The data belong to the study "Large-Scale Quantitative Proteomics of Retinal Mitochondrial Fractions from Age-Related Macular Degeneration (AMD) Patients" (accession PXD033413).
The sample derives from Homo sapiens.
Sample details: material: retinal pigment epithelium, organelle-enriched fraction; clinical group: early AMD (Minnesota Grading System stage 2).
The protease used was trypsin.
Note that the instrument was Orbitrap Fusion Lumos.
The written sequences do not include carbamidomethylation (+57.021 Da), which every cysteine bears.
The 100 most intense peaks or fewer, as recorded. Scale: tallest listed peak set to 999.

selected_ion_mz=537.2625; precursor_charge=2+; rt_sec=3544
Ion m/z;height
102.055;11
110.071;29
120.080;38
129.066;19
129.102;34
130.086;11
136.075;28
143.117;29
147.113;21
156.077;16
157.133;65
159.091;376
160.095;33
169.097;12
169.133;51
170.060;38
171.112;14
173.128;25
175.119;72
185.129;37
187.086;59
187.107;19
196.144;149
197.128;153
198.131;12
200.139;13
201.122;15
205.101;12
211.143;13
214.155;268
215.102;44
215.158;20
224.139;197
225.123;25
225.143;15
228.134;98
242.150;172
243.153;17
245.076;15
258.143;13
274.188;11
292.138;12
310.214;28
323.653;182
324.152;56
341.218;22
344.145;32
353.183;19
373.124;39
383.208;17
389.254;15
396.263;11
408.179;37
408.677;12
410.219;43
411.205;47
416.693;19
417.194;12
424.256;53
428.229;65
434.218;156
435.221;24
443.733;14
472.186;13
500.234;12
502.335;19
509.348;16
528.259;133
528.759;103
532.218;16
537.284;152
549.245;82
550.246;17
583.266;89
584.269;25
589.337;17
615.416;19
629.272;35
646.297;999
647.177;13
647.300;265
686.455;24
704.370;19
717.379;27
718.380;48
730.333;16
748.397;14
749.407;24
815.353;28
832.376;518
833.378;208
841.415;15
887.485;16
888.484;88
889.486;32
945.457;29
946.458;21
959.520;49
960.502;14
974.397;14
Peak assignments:
175.119: y1+ +R
274.188: y2+ +V
434.218: y3+ +C
549.245: y4+ +D
646.297: y5+ +P
323.653: y5++
832.376: y6+ +W
416.693: y6++
945.457: y7+ +L
242.150: b2+ +QL
428.229: b3+ +W
532.218: y4-NH3+
629.272: y5-NH3+
815.353: y6-NH3+
408.179: y6-NH3++
224.139: b2-H2O+
225.123: b2-NH3+
410.219: b3-H2O+
411.205: b3-NH3+
214.155: a2+
528.259: parent-H2O++
472.186: int. PDCV
159.091: W immonium
160.095: W immonium 13C
215.158: a2+ 13C
225.143: b2-H2O+ 13C
243.153: b2+ 13C
324.152: y5++ 13C
408.677: y6-NH3++ 13C
417.194: y6++ 13C
435.221: y3+ 13C
528.759: parent-H2O++ 13C
550.246: y4+ 13C
647.300: y5+ 13C
833.378: y6+ 13C
946.458: y7+ 13C
Sequence: QLWPDCVR
How sure: 0.99
Modified residues: only the fixed ones; Theoretical neutral mass: 1072.5124 Da; Share of listed intensity explained: 67%; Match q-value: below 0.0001; Source protein: Receptor for retinol uptake STRA6 (STRA6, Q9BX79); Protein positions: 75-82; Protein's organism: Homo sapiens